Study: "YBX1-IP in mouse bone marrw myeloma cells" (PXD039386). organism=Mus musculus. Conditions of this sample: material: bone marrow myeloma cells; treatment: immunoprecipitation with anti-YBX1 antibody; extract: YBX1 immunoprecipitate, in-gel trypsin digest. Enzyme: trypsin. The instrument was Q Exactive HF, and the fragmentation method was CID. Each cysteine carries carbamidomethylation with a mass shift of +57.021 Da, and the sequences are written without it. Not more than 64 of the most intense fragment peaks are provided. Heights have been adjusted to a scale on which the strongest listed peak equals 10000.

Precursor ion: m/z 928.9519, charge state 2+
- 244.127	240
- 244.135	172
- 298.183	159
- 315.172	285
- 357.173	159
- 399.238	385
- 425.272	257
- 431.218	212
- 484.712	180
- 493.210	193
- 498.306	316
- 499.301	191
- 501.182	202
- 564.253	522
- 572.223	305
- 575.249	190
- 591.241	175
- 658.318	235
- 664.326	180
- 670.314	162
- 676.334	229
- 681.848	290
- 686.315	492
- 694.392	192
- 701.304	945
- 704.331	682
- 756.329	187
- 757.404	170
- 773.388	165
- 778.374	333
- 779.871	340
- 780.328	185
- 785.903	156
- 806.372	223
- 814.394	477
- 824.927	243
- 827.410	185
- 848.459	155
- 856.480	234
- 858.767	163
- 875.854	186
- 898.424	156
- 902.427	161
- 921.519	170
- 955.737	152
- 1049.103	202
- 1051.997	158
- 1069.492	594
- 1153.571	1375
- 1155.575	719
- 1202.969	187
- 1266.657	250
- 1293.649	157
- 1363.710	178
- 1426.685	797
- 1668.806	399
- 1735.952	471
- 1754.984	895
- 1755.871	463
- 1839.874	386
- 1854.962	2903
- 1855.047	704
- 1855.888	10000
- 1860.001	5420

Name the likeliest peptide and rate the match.
TSIECLPELIHACEGK, 99%

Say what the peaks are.
y4 at 493.210; y5 at 564.253; y6 at 701.304; y7 at 814.394; y10 at 1153.571; y11 at 1266.657; y12 at 1426.685; y13(2+) at 778.374; y14 at 1668.806; y15 at 1755.871; b4 at 431.218; b5 at 591.241; b6 at 704.331; b11 at 1293.649; y3-H2O at 315.172; b6-H2O at 686.315; a6 at 676.334

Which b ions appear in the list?
b4, b5, b6 and b11.

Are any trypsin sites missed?
There are none.

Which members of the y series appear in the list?
y4, y5, y6, y7, y10, y11, y12, y13, y14 and y15.

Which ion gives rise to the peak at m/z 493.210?
m/z: 493.210 | Ion: y4 | Description: the last 4 residues (CEGK), charge 1+